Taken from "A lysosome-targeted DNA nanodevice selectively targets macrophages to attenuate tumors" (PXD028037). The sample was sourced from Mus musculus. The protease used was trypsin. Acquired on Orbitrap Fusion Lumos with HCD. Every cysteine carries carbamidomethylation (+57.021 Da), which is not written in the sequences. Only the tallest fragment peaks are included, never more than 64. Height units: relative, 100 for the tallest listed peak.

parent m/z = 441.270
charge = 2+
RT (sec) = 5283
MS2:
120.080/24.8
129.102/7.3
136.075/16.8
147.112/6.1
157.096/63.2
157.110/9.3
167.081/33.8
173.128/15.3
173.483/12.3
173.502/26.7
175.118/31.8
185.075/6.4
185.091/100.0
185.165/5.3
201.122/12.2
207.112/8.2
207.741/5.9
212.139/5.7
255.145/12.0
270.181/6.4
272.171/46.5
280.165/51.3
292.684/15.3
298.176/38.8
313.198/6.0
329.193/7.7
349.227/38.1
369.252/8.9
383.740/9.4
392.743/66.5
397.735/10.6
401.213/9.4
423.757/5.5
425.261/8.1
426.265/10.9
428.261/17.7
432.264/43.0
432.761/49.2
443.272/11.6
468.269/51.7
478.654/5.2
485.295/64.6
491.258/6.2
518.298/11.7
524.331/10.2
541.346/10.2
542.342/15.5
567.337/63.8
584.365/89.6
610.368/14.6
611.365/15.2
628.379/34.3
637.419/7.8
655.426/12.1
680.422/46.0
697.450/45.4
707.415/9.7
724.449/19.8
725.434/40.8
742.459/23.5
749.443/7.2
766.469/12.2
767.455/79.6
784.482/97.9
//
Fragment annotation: y1 +R 175.118; y3 +EK 432.264; y5 +VP 628.379; y6 +P 725.434; b6 707.415; y1-H2O 157.110; y5-H2O 610.368; precursor-NH3++ 432.761
Peptide call: RPVPEKR
Est. probability: 55%